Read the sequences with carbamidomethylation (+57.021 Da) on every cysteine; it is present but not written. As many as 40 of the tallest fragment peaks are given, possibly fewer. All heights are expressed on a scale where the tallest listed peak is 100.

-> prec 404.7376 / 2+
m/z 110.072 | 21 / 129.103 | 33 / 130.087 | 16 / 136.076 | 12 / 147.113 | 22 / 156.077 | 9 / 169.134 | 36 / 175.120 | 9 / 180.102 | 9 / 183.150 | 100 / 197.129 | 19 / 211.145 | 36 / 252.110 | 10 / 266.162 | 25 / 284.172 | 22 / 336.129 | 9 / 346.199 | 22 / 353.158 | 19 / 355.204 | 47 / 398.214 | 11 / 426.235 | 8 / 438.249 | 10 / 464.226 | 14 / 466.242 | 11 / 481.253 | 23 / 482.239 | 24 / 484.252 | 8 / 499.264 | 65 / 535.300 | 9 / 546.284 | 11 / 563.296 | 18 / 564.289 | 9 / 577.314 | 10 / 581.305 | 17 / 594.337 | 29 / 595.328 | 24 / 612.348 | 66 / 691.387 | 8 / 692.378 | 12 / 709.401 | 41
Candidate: VPLTNHK, probability 0.99
Modifications: none | Mass error: +0.4 ppm | Intensity explained: 82% | Bonds covered: 6 of 6 | Protein match: Ubiquitin carboxyl-terminal hydrolase 3 (USP3, Q9Y6I4) | Protein positions: 66-72 | Measured neutral mass: 807.461 Da
Explained peaks: 110.072 H immonium, 129.103 y(1)-H2O, 130.087 y(1)-NH3, 147.113 y(1), 169.134 a(2), 183.150 int PL-CO, 197.129 b(2), 211.145 int PL, 252.110 int NH, 266.162 y(2)-H2O, 284.172 y(2), 346.199 y(6)-H2O++, 353.158 int TNH, 355.204 y(6)++, 398.214 y(3), 426.235 int PLTN, 466.242 int LTNH, 481.253 y(4)-H2O, 482.239 y(4)-NH3, 499.264 y(4), 563.296 int PLTNH, 594.337 y(5)-H2O, 612.348 y(5), 691.387 y(6)-H2O, 692.378 y(6)-NH3, 709.401 y(6)

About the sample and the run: The origin of the sample is Homo sapiens. Precursor fragmentation: HCD.